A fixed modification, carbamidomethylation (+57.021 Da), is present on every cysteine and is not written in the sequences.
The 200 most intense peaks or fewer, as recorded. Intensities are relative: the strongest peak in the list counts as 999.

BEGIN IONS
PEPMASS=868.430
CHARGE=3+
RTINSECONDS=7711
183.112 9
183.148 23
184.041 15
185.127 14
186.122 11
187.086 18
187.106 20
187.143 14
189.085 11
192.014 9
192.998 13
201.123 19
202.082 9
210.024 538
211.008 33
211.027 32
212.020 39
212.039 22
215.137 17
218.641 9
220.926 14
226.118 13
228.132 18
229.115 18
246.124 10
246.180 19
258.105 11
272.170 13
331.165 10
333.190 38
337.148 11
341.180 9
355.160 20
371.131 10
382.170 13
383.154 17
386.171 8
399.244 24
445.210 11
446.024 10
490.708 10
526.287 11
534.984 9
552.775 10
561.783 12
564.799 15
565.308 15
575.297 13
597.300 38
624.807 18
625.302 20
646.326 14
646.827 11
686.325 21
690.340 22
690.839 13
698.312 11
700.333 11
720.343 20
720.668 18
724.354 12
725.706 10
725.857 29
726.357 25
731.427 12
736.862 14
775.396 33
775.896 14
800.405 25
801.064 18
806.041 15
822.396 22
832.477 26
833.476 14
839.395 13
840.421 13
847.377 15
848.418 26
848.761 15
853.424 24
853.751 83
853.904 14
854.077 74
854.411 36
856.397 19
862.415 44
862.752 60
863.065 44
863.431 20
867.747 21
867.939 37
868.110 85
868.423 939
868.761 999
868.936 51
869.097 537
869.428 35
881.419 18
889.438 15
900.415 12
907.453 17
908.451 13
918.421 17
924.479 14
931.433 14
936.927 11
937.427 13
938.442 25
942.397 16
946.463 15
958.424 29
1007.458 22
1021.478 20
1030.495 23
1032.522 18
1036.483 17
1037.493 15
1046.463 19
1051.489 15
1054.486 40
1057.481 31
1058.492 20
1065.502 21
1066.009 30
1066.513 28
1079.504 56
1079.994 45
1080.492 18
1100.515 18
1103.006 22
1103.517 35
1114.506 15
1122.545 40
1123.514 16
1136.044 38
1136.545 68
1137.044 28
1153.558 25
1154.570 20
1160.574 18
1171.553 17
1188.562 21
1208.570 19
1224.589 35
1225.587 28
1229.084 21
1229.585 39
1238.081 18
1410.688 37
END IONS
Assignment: KNRPPGAADNTAWAVMTPQELWK + a sodium ion in place of a proton (+21.982 Da) (site open) (highly likely)
What each peak is: 868.761 precursor^3+ isotope | 868.423 precursor^3+ | 869.097 precursor^3+ 2nd isotope | 1136.545 y9-NH3 | 862.752 precursor-H2O^3+ isotope | 1079.504 b20^2+ | 862.415 precursor-H2O^3+ | 1054.486 y8 | 1122.545 b11 | 1229.585 y22-NH3^2+ | 333.190 y2 | 597.300 y4 | 1136.044 b21^2+ | 1410.688 y11 | 869.428 precursor^3+ 3rd isotope | 1224.589 y10 | 1103.517 y20^2+ isotope | 775.396 b15^2+ | 725.857 b14^2+ | 1225.587 y10 isotope | 726.357 b14^2+ isotope | 1153.558 y9 | 399.244 b3 | 822.396 y6 | 1103.006 y20^2+ | 690.340 b13^2+ | 1229.084 b22^2+ | 1154.570 y9 isotope | 1238.081 y22^2+ | 1036.483 y8-H2O | 907.453 b9 | 1037.493 y8-H2O isotope | 775.896 b15^2+ isotope | 931.433 b18-NH3^2+ | 226.118 b2-NH3 | 908.451 b9 isotope | 690.839 b13^2+ isotope | 561.783 b11^2+ | 258.105 internal AAD | 552.775 b11-H2O^2+

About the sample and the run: Species listed for the study: Homo sapiens and Mus musculus. Proteins were proteolysed with trypsin. MS used: Q Exactive.